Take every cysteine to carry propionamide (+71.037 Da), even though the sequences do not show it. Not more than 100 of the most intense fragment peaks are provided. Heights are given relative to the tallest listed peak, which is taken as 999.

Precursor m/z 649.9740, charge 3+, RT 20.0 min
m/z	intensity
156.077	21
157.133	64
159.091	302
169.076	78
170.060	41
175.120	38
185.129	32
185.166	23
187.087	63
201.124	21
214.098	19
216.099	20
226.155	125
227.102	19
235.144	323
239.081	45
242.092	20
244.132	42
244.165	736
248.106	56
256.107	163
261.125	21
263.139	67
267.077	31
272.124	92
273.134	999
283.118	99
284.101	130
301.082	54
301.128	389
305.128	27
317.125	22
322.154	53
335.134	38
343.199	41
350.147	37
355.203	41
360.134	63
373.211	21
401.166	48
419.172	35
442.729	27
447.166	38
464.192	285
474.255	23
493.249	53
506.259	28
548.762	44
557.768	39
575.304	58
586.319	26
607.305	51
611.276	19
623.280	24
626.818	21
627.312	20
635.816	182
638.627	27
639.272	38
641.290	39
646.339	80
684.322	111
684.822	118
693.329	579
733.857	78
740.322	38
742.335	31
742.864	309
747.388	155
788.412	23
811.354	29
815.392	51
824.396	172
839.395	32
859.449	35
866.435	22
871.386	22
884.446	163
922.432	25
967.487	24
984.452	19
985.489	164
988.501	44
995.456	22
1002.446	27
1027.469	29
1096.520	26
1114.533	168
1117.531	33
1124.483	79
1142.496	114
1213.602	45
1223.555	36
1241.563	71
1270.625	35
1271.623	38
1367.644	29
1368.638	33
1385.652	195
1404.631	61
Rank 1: NWYVDGVETHTATTEPK
Conf.: confident
Chemical formula: C86H126N22O30
Calculated mass: 1946.9010 Da
Neutral mass: 1946.900 Da
Residues the ladder does not order: N1-W2, P16-K17
Peak identities: 244.17 y2, 373.21 y3, 474.26 y4, 575.30 y5, 646.34 y6, 747.39 y7, 884.45 y8, 442.73 y8^2, 985.49 y9, 493.25 y9^2, 1114.53 y10, 557.77 y10^2, 1213.60 y11, 607.31 y11^2, 1270.63 y12, 635.82 y12^2, 1385.65 y13, 693.33 y13^2, 742.86 y14^2, 824.40 y15^2, 301.13 b2, 464.19 b3, 226.16 y2-18, 866.44 y8-18, 967.49 y9-18, 1096.52 y10-18, 548.76 y10-18^2, 1367.64 y13-18, 684.32 y13-18^2, 684.82 y13-17^2, 733.86 y14-18^2, 815.39 y15-18^2, 283.12 b2-18, 284.10 b2-17, 447.17 b3-17, 273.13 a2, 227.10 internal-EP, 235.14 internal-YV-28, 263.14 internal-YV, 272.12 internal-VDG, 322.15 internal-WY-28, 350.15 internal-WY, 401.17 internal-DGVE, 159.09 imm. W, 1271.62 y12 iso1, 1368.64 y13-18 iso1

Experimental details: Enzyme: trypsin. Measured on Orbitrap Exploris 240 (HCD).